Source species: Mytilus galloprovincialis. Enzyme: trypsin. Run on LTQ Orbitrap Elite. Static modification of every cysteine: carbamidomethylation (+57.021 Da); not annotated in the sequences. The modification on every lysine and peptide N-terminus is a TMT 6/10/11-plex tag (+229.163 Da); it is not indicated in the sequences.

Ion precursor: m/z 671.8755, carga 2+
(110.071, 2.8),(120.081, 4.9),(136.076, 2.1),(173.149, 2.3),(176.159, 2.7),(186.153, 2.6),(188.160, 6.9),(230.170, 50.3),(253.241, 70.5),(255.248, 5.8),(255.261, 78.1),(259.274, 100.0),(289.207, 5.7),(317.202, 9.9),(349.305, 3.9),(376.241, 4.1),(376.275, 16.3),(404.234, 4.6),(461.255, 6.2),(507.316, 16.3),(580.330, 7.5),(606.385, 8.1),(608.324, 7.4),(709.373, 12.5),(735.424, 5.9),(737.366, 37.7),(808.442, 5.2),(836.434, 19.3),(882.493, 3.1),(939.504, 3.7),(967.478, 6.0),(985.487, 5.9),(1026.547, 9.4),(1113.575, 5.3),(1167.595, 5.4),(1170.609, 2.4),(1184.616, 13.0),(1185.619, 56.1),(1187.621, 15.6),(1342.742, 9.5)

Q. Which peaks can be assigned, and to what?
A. 230.17 cleaved tag; 737.37 b5; 836.43 b6; 507.32 y2; 376.28 y1; 709.37 a5; 317.20 b1; 1342.74 precursor; 1026.55 y7; 606.39 y3; 580.33 a4; 608.32 b4; 461.26 b3; 967.48 b7; 735.42 y4; 289.21 a1; 808.44 a6; 120.08 Imm-F; 404.23 b2; 376.24 a2; 882.49 y5

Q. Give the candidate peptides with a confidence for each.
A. SSGFEVMK - high, 99%